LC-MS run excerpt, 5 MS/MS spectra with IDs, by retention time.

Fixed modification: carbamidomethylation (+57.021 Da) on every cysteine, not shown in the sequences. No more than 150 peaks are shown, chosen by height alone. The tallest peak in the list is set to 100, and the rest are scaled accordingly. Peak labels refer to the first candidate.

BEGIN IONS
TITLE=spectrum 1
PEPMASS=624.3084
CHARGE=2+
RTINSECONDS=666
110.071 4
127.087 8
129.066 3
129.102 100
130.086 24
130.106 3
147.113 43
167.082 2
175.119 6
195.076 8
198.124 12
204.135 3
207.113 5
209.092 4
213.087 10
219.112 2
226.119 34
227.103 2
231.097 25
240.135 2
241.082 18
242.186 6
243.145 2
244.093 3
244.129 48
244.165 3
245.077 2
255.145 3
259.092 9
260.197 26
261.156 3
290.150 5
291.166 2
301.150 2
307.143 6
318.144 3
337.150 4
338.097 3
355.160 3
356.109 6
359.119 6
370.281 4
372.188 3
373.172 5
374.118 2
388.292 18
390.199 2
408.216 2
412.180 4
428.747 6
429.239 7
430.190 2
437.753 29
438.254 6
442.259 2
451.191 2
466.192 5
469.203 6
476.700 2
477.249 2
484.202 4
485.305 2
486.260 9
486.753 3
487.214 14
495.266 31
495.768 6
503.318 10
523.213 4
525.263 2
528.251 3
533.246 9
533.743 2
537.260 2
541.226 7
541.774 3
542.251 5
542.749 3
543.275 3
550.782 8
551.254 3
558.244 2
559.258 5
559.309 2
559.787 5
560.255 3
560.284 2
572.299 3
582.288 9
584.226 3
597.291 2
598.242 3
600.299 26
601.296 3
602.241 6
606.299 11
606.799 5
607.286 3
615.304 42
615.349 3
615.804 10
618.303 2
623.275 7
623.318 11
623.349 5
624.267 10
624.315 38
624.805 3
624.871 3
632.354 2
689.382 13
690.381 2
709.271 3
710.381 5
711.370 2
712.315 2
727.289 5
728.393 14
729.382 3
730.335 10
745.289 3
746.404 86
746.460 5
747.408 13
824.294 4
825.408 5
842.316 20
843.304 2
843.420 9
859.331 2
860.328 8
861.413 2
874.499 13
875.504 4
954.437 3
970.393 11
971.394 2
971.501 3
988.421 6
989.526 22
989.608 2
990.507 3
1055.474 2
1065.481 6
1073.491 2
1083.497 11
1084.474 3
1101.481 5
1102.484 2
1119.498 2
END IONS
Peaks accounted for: y1-H2O at 129.102; y1-NH3 at 130.086; y1-H2O 13C at 130.106; y1 at 147.113; a2 at 231.097; b2-H2O at 241.082; y2-H2O at 242.186; internal KGG at 243.145; internal GGE at 244.093; internal N[Deamidated]K at 244.129; internal EN[Deamidated] at 245.077; b2 at 259.092; y2 at 260.197; internal N[Deamidated]KG at 301.150; internal EN[Deamidated]K-H2O at 355.160; b3-H2O at 356.109; internal GGED at 359.119; y3-H2O at 370.281; internal KGGE at 372.188; internal EN[Deamidated]K at 373.172; b3 at 374.118; y3 at 388.292; y8-H2O^2 at 428.747; y8-NH3^2 at 429.239; internal EN[Deamidated]KG at 430.190; y8^2 at 437.753; y8^2 13C at 438.254; b4-H2O at 484.202; y4-H2O at 485.305; y9-H2O^2 at 486.260; y9-NH3^2 at 486.753; y9^2 at 495.266; y9^2 13C at 495.768; y4 at 503.318; b5-H2O at 541.226; b10-H2O^2 at 542.251; b10-H2O^2 13C at 542.749; y10-H2O^2 at 550.782; b10^2 at 551.254; y10^2 at 559.787; y10^2 13C at 560.284; b6-H2O at 598.242; prec-H2O^2 at 615.304; prec-H2O^2 13C at 615.804; y6 at 689.382; y6 13C at 690.381; b7-H2O at 727.289; y7-H2O at 728.393; y7-NH3 at 729.382; y7 at 746.404; y7 13C at 747.408; b8-H2O at 842.316; b8-NH3 at 843.304; b8 at 860.328; y8 at 874.499; y8 13C at 875.504; b9 at 988.421; y9 at 989.526; b10-H2O at 1083.497; b10-NH3 at 1084.474
Possible identities:
* EEN[Deamidated]KGGEDKLK, probability 99%
Precursor mass error: -1.5 ppm
Share of listed intensity explained: 63%
Order taken from the database: G6-E7

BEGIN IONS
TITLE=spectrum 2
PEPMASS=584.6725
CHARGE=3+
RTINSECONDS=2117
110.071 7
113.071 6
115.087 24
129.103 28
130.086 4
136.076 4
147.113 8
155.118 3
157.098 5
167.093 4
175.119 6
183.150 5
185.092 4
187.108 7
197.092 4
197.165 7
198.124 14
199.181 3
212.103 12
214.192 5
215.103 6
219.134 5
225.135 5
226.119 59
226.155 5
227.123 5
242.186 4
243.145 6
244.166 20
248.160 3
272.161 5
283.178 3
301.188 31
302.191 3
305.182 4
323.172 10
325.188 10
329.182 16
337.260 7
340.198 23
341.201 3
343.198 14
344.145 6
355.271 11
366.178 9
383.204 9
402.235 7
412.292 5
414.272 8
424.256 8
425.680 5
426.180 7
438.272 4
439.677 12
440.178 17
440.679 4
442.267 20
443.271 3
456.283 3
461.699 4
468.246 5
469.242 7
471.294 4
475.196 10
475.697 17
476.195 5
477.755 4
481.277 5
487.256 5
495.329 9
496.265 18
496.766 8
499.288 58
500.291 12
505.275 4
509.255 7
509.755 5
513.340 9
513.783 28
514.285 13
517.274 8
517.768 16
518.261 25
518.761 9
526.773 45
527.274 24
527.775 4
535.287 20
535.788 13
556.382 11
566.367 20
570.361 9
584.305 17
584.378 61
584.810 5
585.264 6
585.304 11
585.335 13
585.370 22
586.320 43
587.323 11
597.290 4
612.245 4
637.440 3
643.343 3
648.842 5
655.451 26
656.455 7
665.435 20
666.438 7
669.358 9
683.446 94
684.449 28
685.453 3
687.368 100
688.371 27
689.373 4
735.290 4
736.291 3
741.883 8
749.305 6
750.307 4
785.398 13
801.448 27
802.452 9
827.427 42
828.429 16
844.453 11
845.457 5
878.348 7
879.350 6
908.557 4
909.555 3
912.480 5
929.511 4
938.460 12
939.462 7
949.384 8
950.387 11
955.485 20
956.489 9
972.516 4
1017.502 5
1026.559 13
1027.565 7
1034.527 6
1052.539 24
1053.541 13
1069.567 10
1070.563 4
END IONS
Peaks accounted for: y1-H2O at 129.103; y1-NH3 at 130.086; y1 at 147.113; internal SP-CO at 157.098; internal SP at 185.092; internal PQ-CO at 198.124; a2 at 214.192; internal PQ at 226.119; y2-H2O at 226.155; internal PQ 13C at 227.123; b2 at 242.186; y2 at 244.166; internal IGT at 272.161; y3-H2O at 283.178; y3 at 301.188; y3 13C at 302.191; internal VPQ at 325.188; internal GTAV at 329.182; b3-H2O at 337.260; internal IGTA at 343.198; b3 at 355.271; internal PQR[Deamidated] at 383.204; y4 at 402.235; b4 at 412.292; y9-H2O^2 at 477.755; y5-H2O at 481.277; b5-H2O at 495.329; y5 at 499.288; y5 13C at 500.291; b5 at 513.340; y10-NH3^2 at 526.773; y10-NH3^2 13C at 527.274; y10-NH3^2 13C2 at 527.775; y10^2 at 535.287; y10^2 13C at 535.788; b6-H2O at 566.367; y6 at 586.320; y6 13C at 587.323; a7 at 655.451; a7 13C at 656.455; b7-H2O at 665.435; b7-H2O 13C at 666.438; y7-H2O at 669.358; b7 at 683.446; b7 13C at 684.449; b7 13C2 at 685.453; y7 at 687.368; y7 13C at 688.371; y7 13C2 at 689.373; y8-NH3 at 827.427; y8-NH3 13C at 828.429; y8 at 844.453; y8 13C at 845.457; b9 at 908.557; b9 13C at 909.555; y9-NH3 at 955.485; y9-NH3 13C at 956.489; y9 at 972.516; y10-NH3 at 1052.539; y10-NH3 13C at 1053.541; y10 at 1069.567; y10 13C at 1070.563
Possible identities:
* KLIGTAVPQR[Deamidated]TSPTGPK, probability 99%
Precursor mass error: +0.9 ppm
Share of listed intensity explained: 57%
Order taken from the database: K1-L2, A6-V7

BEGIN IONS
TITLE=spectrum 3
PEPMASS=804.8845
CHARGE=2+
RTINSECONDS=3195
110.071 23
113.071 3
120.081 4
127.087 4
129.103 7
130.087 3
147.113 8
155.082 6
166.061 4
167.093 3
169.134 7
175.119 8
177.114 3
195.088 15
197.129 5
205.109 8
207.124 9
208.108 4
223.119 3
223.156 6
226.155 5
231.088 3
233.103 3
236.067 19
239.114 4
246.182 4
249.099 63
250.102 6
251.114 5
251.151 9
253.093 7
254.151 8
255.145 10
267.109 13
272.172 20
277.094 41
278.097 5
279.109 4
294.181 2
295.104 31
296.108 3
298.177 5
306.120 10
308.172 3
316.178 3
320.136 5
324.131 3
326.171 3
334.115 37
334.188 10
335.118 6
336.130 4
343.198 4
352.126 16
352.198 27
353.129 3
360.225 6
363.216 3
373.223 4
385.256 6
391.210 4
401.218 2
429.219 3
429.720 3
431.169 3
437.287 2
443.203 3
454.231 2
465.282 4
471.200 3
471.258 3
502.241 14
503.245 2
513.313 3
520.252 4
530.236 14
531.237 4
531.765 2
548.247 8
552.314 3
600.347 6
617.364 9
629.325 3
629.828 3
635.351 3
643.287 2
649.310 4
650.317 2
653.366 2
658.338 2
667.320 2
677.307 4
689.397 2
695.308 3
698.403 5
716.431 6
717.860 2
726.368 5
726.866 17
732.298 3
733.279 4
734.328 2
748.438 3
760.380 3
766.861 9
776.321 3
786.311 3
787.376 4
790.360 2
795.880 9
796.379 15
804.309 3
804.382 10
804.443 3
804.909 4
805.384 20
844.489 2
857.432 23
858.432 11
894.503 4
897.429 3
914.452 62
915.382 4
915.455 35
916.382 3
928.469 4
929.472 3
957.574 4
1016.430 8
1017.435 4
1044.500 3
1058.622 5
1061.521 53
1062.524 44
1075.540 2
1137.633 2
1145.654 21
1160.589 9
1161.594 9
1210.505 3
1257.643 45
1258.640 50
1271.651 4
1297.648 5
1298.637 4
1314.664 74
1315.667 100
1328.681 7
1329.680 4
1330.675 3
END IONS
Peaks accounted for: immonium H at 110.071; immonium F at 120.081; internal GP-CO at 127.087; internal GP at 155.082; internal HG-CO at 167.093; internal PV-CO at 169.134; y1 at 175.119; internal HG at 195.088; internal PV at 197.129; internal GPV at 254.151; y2-NH3 at 255.145; a2 at 267.109; y2 at 272.172; b2-H2O at 277.094; b2-H2O 13C at 278.097; b2 at 295.104; b2 13C at 296.108; a3 at 324.131; b3-H2O at 334.115; b3-H2O 13C at 335.118; b3 at 352.126; b3 13C at 353.129; y3 at 385.256; internal HGPV at 391.210; internal GPVF at 401.218; y7^2 at 429.219; y7^2 13C at 429.720; b4-H2O at 431.169; y4 at 513.313; a5 at 520.252; b5-H2O at 530.236; b5-H2O 13C at 531.237; b5 at 548.247; y5 at 600.347; y11^2 at 629.325; y11^2 13C at 629.828; b6-H2O at 677.307; y13^2 at 726.368; b7-H2O at 734.328; y6 at 760.380; prec-H2O^2 at 795.880; prec-H2O^2 13C at 796.379; y7 at 857.432; y7 13C at 858.432; y8-NH3 at 897.429; y8 at 914.452; y8 13C at 915.455; y9-NH3 at 1044.500; y9 at 1061.521; y9 13C at 1062.524; y10 at 1160.589; y10 13C at 1161.594; y11 at 1257.643; y11 13C at 1258.640; y12-NH3 at 1297.648; y12 at 1314.664; y12 13C at 1315.667
Possible identities:
* [Acetyl]-DHGPVFGPCSQLPR, probability 99%
Precursor mass error: +1.9 ppm
Share of listed intensity explained: 62%
Order taken from the database: none

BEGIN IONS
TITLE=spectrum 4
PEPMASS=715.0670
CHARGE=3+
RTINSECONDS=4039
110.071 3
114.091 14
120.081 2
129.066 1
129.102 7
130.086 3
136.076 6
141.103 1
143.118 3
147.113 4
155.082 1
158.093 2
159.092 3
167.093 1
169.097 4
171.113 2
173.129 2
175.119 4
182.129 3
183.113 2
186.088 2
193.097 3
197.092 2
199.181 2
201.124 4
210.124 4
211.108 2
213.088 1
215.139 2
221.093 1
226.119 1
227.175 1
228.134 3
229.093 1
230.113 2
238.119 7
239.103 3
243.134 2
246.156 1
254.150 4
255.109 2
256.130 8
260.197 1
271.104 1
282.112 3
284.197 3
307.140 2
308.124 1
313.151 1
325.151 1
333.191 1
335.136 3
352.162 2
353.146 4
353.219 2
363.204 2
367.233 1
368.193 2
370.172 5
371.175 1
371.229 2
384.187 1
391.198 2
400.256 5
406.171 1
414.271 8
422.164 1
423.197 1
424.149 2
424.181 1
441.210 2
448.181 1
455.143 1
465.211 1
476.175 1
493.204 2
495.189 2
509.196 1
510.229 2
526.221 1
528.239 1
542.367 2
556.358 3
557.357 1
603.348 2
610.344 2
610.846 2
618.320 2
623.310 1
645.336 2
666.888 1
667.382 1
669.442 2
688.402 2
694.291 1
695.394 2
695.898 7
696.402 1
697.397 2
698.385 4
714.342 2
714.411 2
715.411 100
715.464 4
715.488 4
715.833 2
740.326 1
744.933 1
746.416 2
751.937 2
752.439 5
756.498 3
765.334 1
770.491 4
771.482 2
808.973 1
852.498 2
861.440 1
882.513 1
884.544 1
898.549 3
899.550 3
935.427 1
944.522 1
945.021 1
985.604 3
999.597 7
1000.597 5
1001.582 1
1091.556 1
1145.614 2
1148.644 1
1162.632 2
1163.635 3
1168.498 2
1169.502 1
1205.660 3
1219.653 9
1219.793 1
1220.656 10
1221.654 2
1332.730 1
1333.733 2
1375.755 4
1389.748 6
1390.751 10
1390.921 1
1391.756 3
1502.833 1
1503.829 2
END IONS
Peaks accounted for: a1 at 114.091; y1-H2O at 129.102; y1-NH3 at 130.086; immonium Y at 136.076; y1 at 147.113; a2 at 228.134; b2-H2O at 238.119; b2-NH3 at 239.103; internal PGV at 254.150; b2 at 256.130; internal LIG at 284.197; b3-H2O at 352.162; b3-NH3 at 353.146; b3 at 370.172; b3 13C at 371.175; internal SLIG at 371.229; internal GLGY at 391.198; y4 at 400.256; b4-H2O at 423.197; b4-NH3 at 424.181; b4 at 441.210; b5-H2O at 510.229; b5 at 528.239; y5 at 556.358; y5 13C at 557.357; y11^2 at 610.344; y11^2 13C at 610.846; b6-H2O at 623.310; y12^2 at 666.888; y6 at 669.442; y13^2 at 695.394; y14^2 at 751.937; y7 at 770.491; y8 at 898.549; y8 13C at 899.550; y9 at 999.597; y9 13C at 1000.597
Possible identities:
* [Acetyl]-VNNASLIGLGYTQTLRPGVK, probability 99%
Precursor mass error: -0.2 ppm
Share of listed intensity explained: 27%
Order taken from the database: V1-N2, G10-Y11, P17-V19

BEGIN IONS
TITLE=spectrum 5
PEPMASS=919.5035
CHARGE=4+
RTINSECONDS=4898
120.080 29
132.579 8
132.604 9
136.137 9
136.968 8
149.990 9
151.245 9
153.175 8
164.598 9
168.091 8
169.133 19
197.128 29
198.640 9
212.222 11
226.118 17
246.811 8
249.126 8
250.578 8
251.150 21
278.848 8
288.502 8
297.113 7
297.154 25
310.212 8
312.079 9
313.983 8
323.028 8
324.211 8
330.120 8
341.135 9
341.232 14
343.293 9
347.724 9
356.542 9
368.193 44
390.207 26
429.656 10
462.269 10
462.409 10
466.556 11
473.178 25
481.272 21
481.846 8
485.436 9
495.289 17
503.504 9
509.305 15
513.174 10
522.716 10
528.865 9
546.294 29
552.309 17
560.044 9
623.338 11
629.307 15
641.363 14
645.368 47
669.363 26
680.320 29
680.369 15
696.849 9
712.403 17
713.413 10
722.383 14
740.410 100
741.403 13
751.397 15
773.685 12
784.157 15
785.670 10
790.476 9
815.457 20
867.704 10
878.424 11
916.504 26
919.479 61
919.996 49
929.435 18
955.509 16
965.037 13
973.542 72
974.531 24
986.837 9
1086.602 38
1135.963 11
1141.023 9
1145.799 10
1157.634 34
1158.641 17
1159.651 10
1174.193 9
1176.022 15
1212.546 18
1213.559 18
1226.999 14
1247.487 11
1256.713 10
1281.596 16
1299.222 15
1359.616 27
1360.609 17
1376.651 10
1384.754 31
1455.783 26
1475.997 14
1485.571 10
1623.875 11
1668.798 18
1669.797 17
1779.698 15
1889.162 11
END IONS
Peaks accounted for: immonium F at 120.080; b2 at 251.150; internal PQA at 297.154; internal PVL at 310.212; internal PQAA at 368.193; y4 at 390.207; internal PSCQ at 473.178; internal PQAAL at 481.272; y6 at 546.294; internal PQAALA at 552.309; y7 at 645.368; b6 at 669.363; b12^2 at 680.320; a7 at 712.403; a7 13C at 713.413; b7-H2O at 722.383; b7 at 740.410; y9 at 815.457; y10 at 916.504; y11-H2O at 955.509; y11 at 973.542; y12 at 1086.602; y13 at 1157.634; y13 13C at 1158.641; y13 13C2 at 1159.651; y14 at 1256.713; b12 at 1359.616; b12 13C at 1360.609; y16 at 1384.754
Possible identities:
* HLGTFLAPSCQFPVLPQAALAAGAVALGTGLVGVGASR, probability 90%
Precursor mass error: +2.2 ppm
Share of listed intensity explained: 44%
Order taken from the database: H1-L2, G3-L6, P8-F12, P13-A22, G23-A24, G30-L31, G33-V34, G35-R38

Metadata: The biological material was derived from Homo sapiens. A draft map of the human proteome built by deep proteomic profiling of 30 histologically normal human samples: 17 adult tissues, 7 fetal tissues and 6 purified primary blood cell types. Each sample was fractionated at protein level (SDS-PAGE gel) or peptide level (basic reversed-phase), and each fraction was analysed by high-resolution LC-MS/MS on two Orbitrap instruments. Sample conditions: clinical group: histologically normal; time: adult; material: retina; extract: SDS-PAGE gel protein fractionation; method: gel fractionation, LTQ Orbitrap Elite; fraction: 17. Peptides were produced with trypsin as the protease. Ion dissociation was performed by HCD.